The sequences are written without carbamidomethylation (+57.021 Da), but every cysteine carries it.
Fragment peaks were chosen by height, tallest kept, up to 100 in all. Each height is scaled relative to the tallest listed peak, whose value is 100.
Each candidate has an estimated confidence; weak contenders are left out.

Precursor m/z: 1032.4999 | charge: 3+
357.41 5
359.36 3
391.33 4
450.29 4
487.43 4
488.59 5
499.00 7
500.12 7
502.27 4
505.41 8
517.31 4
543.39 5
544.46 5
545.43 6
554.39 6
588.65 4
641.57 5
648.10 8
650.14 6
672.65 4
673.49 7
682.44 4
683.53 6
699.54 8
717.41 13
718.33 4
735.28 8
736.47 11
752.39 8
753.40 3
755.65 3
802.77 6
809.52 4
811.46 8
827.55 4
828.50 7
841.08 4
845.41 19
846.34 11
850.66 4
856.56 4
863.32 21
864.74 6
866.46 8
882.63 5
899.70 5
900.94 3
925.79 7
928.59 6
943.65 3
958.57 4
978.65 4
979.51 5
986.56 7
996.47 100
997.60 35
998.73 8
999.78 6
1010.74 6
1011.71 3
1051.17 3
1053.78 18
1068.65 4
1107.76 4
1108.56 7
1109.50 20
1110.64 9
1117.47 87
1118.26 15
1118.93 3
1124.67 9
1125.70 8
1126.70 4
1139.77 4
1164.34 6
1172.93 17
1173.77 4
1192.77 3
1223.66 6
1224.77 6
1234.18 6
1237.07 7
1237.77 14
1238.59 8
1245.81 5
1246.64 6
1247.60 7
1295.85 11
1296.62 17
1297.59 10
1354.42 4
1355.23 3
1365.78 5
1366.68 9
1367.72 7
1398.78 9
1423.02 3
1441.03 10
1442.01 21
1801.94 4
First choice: SQSSDTEQPSPTSGGGKVAAVQPPEEGPSRK - high
Mods: none | Elemental formula: C127H207N39O51 | Calculated monoisotopic mass: 3094.4803 Da | Precursor mass error: -0.8 ppm | Explained intensity: 41% | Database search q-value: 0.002 | Source protein: Eukaryotic translation initiation factor 4B (Eif4b, Q8BGD9) | Protein's organism: Mus musculus | Residues the ladder does not order: S1-Q2, S3-D5, T6-E7, S10-G16, K17-V18, P23-E25, E26-G27, P28-K31
Interpreted peaks: 487.43 = y4, 505.41 = b5, 648.10 = y12^2, 673.49 = y6, 717.41 = b7-H2O, 735.28 = b7, 752.39 = b16^2, 863.32 = b8, 979.51 = y9-NH3, 986.56 = b21^2, 996.47 = y9, 997.60 = y9 iso1, 1068.65 = y22^2, 1117.47 = y23^2, 1124.67 = y10, 1125.70 = y10 iso1, 1223.66 = y11, 1224.77 = y11 iso1, 1365.78 = y13, 1441.03 = y29^2, 1801.94 = b19

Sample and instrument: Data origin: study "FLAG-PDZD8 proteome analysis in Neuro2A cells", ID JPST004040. The sample was obtained from Mus musculus. Sample conditions: strain: Neuro2A; material: cells; extract: anti-FLAG immunoprecipitate, SDS-PAGE gel. The peptides come from proteins digested with trypsin. The mass spectrometer used for acquisition was LTQ Orbitrap. Low-resolution MS/MS; allow 0.5 m/z on fragment masses.